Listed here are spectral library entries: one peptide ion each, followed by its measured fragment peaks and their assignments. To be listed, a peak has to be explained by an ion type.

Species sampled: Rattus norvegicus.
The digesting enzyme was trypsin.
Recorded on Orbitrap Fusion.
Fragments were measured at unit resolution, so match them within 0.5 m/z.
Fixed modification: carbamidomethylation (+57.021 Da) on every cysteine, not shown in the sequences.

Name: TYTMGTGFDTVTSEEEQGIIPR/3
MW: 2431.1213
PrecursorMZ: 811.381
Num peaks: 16
136.12 668 Imm-Y
175.12 344 y1
237.05 582 a2
265.17 245 b2
272.07 999 y2
348.14 143 b3-H2O
366.11 94 b3
385.26 338 y3
555.47 450 y5
683.47 300 y6
794.50 90 y7-H2O
941.49 210 y8
1070.57 136 y9
1157.65 202 y10
1258.67 216 y11
1259.72 98 y11 iso1
Estimated probability: 99%

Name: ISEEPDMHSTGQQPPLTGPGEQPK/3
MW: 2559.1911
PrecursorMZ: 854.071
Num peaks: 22
129.12 423 y1-H2O
147.13 331 y1
173.14 181 a2
183.08 398 b2-H2O
201.12 181 b2
226.18 346 y2-H2O
244.11 541 y2
312.15 200 b3-H2O
354.16 154 y3-H2O
355.20 330 y3-NH3
470.26 352 b8^2
512.29 240 y10^2
561.01 999 y11^2
655.35 390 y6
712.35 420 y7
713.41 233 y7 iso1
813.40 532 y8
1023.59 354 y10
1024.68 173 y10 iso1
1120.64 917 y11
1121.69 294 y11 iso1
1312.57 154 b12
Estimated probability: 99%

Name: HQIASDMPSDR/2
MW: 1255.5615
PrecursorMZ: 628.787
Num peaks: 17
158.05 137 y1-NH3
175.13 999 y1
248.06 139 b2-H2O
249.06 506 b2-NH3
266.12 693 b2
379.18 211 b3
474.23 327 y4
605.34 881 y5
606.28 229 y5 iso1
807.32 244 y7
878.39 517 y8
879.43 123 y8 iso1
991.50 744 y9
992.45 332 y9 iso1
1102.49 170 y10-NH3
1119.56 297 y10
1120.54 157 y10 iso1
Estimated probability: 99%

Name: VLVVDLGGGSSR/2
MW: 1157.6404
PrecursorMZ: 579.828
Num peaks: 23
157.09 48 y1-H2O
158.14 54 y1-NH3
175.10 137 y1
185.10 976 a2
213.09 999 b2
312.22 181 b3
349.24 37 y3
446.15 34 y5-NH3
463.27 104 y5
503.24 63 y6-NH3
520.20 490 y6
521.17 61 y6 iso1
616.29 31 y7-NH3
633.36 613 y7
634.26 138 y7 iso1
731.29 56 y8-NH3
748.35 547 y8
749.37 137 y8 iso1
847.46 541 y9
848.38 144 y9 iso1
946.53 405 y10
947.67 163 y10 iso1
1059.57 69 y11
Estimated probability: 99%

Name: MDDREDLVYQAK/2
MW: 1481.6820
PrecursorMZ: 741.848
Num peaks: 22
129.10 616 y1-H2O
136.07 999 Imm-Y
147.06 520 y1
201.25 79 y2-NH3
218.13 507 y2
247.15 84 b2
328.19 297 y3-H2O
346.18 94 y3
509.29 144 y4
518.08 155 b4
619.06 154 y10^2
762.29 569 b6
763.20 108 b6 iso1
875.43 590 b7
876.38 203 b7 iso1
974.46 723 b8
975.44 275 b8 iso1
1137.53 453 b9
1138.52 104 b9 iso1
1265.60 116 b10
1266.59 77 b10 iso1
1308.62 159 a11
Estimated probability: 99%